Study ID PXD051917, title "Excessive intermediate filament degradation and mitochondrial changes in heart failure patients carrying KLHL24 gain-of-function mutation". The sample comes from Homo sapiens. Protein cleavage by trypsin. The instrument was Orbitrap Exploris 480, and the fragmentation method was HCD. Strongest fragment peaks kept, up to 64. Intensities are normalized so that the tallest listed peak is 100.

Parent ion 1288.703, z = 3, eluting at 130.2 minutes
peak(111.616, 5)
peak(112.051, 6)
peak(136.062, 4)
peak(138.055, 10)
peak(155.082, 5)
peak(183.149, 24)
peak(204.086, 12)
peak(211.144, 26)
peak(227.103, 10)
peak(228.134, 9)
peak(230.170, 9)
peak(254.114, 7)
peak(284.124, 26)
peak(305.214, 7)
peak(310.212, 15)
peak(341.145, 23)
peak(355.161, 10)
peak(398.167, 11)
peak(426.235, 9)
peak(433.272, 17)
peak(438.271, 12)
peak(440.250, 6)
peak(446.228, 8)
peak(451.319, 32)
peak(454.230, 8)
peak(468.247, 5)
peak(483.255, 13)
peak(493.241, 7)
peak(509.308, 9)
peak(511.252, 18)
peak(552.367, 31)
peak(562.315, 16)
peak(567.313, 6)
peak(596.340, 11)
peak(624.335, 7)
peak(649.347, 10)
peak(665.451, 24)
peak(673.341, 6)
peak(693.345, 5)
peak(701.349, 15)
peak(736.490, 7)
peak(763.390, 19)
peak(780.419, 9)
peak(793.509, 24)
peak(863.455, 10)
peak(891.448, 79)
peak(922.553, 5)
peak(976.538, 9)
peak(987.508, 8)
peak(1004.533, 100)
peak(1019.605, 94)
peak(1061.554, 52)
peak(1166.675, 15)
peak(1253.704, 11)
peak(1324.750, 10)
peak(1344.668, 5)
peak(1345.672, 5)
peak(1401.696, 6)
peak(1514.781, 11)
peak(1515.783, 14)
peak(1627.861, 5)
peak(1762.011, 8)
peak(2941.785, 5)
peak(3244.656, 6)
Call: (tmtpro)-QESNQIGPEGGILSSTTVPLVQASFPEGALTK(tmtpro)
Probability: 0.99
Modified residues: a TMTpro tag on the N-terminus and a TMTpro tag on K32 | Chemical formula: C158[13C]14H281N39[15N]4O56 | Calculated monoisotopic mass: 3863.0813 Da | Intensity explained: 82% | Cleavages seen: 22 of 31 | Species: Homo sapiens | Neutral mass: 3863.087 Da | Order not fixed by the main ion series: P8-G10, S14-V18, P19-Q22
Annotated peaks: y(1) = 451.319 | y(2) = 552.367 | y(3) = 665.451 | y(4) = 736.490 | y(5) = 793.509 | y(6) = 922.553 | y(7) = 1019.605 | y(8) = 1166.675 | y(9) = 1253.704 | y(10) = 1324.750 | y(14) = 1762.011 | b(1) = 433.272 | b(2) = 562.315 | b(3) = 649.347 | b(4) = 763.390 | b(5) = 891.448 | b(6) = 1004.533 | b(7) = 1061.554 | b(10) = 1344.668 | b(11) = 1401.696 | b(12) = 1514.781 | b(13) = 1627.861 | b(6)-NH3 = 987.508 | a(5) = 863.455 | a(6) = 976.538 | GP internal = 155.082 | PL-CO internal = 183.149 | PL internal = 211.144 | PE internal = 227.103 | VQ internal = 228.134 | GPE internal = 284.124 | VPL internal = 310.212 | GPEG internal = 341.145 | PEGA internal = 355.161 | PLVQ internal = 438.271 | PEGGI internal = 454.230 | PEGAL internal = 468.247 | PLVQA internal = 509.308 | PEGGIL internal = 567.313 | PLVQAS internal = 596.340 | whole tag = 305.214 | b(10) M+1 = 1345.672 | b(12) M+1 = 1515.783